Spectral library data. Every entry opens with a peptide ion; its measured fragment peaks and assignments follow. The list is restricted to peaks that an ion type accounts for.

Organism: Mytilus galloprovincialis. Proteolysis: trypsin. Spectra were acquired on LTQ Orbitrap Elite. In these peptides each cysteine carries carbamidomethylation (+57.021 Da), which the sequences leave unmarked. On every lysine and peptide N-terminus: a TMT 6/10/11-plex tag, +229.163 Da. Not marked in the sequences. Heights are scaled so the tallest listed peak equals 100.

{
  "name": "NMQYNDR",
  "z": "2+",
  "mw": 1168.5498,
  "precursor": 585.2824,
  "mz": [136.076, 175.119, 230.170, 273.119, 344.212, 387.160, 447.259, 475.253, 567.252, 603.311, 695.311, 738.383, 766.373, 826.350, 995.437],
  "I": [43, 100, 83, 22, 44, 12, 15, 44, 15, 57, 14, 23, 32, 23, 31],
  "annotation": ["immonium Y", "y1", "intact tag", "y2-NH3", "b1", "y3-NH3", "a2", "b2", "y4", "b3", "y5", "a4", "b4", "y6", "b6"]
}
Assignment confidence: very likely, 95%